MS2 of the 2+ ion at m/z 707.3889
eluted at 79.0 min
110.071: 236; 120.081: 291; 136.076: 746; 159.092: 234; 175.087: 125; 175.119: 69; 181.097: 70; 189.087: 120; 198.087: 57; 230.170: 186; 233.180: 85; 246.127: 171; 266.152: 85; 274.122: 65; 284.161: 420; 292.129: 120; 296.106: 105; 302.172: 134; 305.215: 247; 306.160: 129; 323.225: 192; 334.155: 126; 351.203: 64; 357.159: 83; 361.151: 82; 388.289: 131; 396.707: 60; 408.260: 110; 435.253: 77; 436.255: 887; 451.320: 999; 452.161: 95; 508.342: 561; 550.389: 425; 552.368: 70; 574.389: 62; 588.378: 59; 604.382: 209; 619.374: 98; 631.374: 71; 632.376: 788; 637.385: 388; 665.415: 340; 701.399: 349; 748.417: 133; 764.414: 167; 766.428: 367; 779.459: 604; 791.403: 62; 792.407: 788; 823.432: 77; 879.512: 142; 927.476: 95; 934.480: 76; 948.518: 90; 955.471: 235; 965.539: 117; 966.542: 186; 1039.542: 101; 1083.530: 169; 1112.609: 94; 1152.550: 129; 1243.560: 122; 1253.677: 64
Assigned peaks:
* 451.320 = y1
* 779.459 = y4
* 550.389 = y2
* 284.161 = b3-H2O
* 665.415 = y3
* 120.081 = immonium F
* 305.215 = intact tag
* 159.092 = immonium W
* 302.172 = b3
* 189.087 = b2
* 965.539 = y5
* 1112.609 = y6
* 948.518 = y5-NH3
Peptide matches: {"TSIFWNDVK(tmtpro)": "99%"}
Calculated monoisotopic mass: 1412.7625 Da; Matched intensity: 30%; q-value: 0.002; Precursor neutral mass: 1412.763 Da; Residues whose order the peaks leave open: T1-S2

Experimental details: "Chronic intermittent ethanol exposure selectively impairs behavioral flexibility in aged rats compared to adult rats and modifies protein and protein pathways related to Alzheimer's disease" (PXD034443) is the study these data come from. In terms of species, the sample is from Rattus norvegicus. Sample conditions: material: hippocampus; time: young adult (8 weeks old at start); tmt mix: ethanol gavage and water gavage rats; fraction: 3. The protease here was trypsin. The spectra were recorded on Q Exactive HF.